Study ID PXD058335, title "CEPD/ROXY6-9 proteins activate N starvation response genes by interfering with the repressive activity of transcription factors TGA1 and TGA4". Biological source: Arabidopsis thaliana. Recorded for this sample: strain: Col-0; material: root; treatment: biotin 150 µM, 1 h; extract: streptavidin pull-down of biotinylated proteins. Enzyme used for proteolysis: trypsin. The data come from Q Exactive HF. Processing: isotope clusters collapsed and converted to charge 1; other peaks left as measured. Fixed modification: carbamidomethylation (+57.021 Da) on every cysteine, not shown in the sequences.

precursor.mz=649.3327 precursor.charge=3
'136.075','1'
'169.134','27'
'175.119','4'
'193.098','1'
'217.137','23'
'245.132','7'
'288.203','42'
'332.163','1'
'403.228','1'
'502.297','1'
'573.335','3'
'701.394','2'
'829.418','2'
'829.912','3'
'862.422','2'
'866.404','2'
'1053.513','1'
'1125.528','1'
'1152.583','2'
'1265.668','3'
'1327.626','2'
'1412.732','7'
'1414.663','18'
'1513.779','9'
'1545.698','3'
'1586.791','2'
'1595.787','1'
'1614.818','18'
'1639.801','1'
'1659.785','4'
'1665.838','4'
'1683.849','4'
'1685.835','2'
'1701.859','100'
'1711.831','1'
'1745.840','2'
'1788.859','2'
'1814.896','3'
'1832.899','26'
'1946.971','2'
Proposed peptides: unidentified
Measured neutral mass: 1944.976 Da